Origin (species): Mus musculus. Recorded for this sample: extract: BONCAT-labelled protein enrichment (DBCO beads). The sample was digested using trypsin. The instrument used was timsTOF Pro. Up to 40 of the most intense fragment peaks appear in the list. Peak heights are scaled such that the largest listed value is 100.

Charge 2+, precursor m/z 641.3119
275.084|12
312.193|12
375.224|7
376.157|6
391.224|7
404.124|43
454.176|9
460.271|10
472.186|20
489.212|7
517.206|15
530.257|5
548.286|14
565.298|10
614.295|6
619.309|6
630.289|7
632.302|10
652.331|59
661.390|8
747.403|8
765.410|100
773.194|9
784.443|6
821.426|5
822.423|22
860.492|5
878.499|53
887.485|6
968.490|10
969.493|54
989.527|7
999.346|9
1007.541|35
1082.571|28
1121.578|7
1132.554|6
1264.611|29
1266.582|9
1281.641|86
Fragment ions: 765.410 y6; 652.331 y5; 878.499 y7; 404.124 b3; 1007.541 y8; 517.206 b4; 275.084 b2; 565.298 y4; 632.302 prec-H2O++; 747.403 y6-H2O; 1121.578 y9; 630.289 b5; 489.212 a4; 375.224 y3; 989.527 y8-H2O; 860.492 y7-H2O
Possible peptides:
* C[+57.0215]NEIISW[+3.9949]LDK (prob. 0.90)
Mods: carbamidomethylation on C1 and oxidation to kynurenine on W7
Formula: C55H88N14O19S
Mass error: +1.7 ppm
Share of listed intensity explained: 50%
Bonds covered: 7 of 9
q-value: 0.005
Protein: Heat shock cognate 71 kDa protein (Hspa8, P63017)
Order not fixed by the main ion series: L8-K10